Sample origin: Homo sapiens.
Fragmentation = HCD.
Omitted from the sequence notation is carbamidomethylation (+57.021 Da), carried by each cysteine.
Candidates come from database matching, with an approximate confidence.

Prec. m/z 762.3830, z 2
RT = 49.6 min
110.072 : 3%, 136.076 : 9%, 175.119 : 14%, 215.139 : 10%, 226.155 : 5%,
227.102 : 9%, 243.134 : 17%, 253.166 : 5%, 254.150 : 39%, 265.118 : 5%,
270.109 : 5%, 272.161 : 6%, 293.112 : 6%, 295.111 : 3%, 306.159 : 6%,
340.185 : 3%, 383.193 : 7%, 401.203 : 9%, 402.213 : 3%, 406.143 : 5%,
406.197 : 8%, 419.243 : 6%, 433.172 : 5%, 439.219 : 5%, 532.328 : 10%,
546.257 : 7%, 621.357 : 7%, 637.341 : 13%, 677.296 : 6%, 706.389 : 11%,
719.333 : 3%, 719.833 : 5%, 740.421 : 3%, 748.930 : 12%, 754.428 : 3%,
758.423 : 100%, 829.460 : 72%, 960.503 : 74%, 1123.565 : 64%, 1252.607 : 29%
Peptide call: GTIEYMAPEILMR (prob. 0.99)
Theoretical neutral mass: 1522.7524 Da
Error: -0.6 ppm
Explained intensity: 85%
Organism: Homo sapiens
Observed mass: 1522.751 Da
Order not fixed by the main ion series: G1-I3, P8-E9
Annotation: 136.076 [Imm-Y], 175.119 [y1], 215.139 [int(TI)], 227.102 [int(PE)], 243.134 [int(IE)], 254.150 [b3-18], 265.118 [int(EY-28)], 272.161 [b3], 293.112 [int(EY)], 295.111 [int(YM)], 306.159 [y2], 340.185 [int(PEI)], 383.193 [b4-18], 401.203 [b4], 402.213 [y3-17], 406.197 [int(IEY)], 419.243 [y3], 532.328 [y4], 546.257 [b5-18], 677.296 [b6-18], 758.423 [y6], 829.460 [y7], 960.503 [y8], 1123.565 [y9], 1252.607 [y10]